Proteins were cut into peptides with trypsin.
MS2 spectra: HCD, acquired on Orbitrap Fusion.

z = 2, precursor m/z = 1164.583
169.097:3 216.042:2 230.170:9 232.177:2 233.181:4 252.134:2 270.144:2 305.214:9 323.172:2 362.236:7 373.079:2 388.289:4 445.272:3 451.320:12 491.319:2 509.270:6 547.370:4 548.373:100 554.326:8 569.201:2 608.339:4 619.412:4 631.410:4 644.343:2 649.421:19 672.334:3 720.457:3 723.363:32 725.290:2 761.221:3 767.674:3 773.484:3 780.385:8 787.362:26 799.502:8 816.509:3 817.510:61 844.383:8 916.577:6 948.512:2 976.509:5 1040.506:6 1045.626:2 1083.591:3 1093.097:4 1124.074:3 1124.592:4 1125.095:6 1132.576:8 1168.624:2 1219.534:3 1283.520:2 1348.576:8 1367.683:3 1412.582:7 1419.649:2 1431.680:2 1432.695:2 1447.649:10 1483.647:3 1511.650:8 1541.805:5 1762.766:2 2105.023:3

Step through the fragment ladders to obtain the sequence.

The precursor has m/z 1164.583 and charge 2+, which gives a neutral mass of 2327.151 Da.

For the y series, read from the C-terminus and start from water plus a proton (19.018):
y1 451.320: +432.302 = K(+304.21)
y2 548.373: +97.053 = P
y3 649.421: +101.048 = T
y4 720.457: +71.036 = A
y5 817.510: +97.053 = P
y6 916.577: +99.067 = V
y7 1045.626: +129.049 = E
y(n) 1541.805: +496.179 = unidentified residues
Whole peptide (MH+) minus the last y ion: 786.35 = unidentified residues

b ladder, read from the N-terminal end, beginning with a proton (1.007):
b1 362.236: +361.229 = G with the terminal +304.21
b2 509.270: +147.034 = M(+15.99)
b3 672.334: +163.064 = Y
b4 787.362: +115.028 = D
b5 844.383: +57.021 = G
b7 1040.506: +196.123 = tentatively P + V, order unknown
b(n) 1412.582: +372.076 = unidentified residues
b(n) 1511.650: +99.068 = V

The complement of y 1045.626 lies 243.03 from b 1040.506: Y(+79.97)

So far the sequence reads [TMTpro]-GM[Oxidation]YDG[gap 196.123]Y[Phospho]EVPATPK[TMTpro], with masses in place of the unread parts.

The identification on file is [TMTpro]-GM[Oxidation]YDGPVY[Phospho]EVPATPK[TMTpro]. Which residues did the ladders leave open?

196.123 = PV (calculated 196.121)
The peptide's calculated mass is 2327.141 Da.

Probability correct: 0.99
Ions assigned: 548.373 y2 | 817.510 y5 | 723.363 b4-CH4SO | 787.362 b4 | 649.421 y3 | 451.320 y1 | 1447.649 b10-CH4SO | 305.214 cleaved tag | 844.383 b5 | 1348.576 b9-CH4SO | 1511.650 b10 | 780.385 b5-CH4SO | 799.502 y5-H2O | 1132.576 prec-CH4SO^2 | 1412.582 b9 | 362.236 b1 | 916.577 y6 | 509.270 b2 | 1040.506 b7 | 1541.805 y11 | 976.509 b7-CH4SO | 631.410 y3-H2O | 608.339 b3-CH4SO | 672.334 b3 | 1219.534 b8-CH4SO | 720.457 y4 | 445.272 b2-CH4SO | 169.097 internal PA | 1483.647 a10 | 216.042 imm. Y(ph) | 569.201 internal PVY[Phospho]E | 373.079 internal Y[Phospho]E | 1762.766 b13-H2O | 644.343 a3 | 270.144 internal PAT | 1045.626 y7 | 252.134 internal PAT-H2O